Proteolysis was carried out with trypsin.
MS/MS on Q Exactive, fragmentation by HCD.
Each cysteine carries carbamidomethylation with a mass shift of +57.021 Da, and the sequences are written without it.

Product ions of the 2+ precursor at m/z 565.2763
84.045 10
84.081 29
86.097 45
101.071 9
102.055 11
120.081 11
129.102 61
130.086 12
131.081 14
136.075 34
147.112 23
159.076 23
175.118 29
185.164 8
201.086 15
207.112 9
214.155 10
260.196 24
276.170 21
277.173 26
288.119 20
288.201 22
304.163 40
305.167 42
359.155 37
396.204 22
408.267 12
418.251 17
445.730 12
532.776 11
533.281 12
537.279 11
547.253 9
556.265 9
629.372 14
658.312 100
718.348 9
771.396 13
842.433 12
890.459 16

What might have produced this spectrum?
SAEAIPEQER
Estimated confidence: high
Could also be: -

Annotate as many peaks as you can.
658.312: y5; 86.097: imm. L/I; 304.163: y2; 359.155: b4; 175.118: y1; 159.076: b2; 288.119: b3; 131.081: a2; 771.396: y6; 842.433: y7; 102.055: imm. E; 84.045: imm. E-H2O; 556.265: p-H2O 2+; 101.071: imm. Q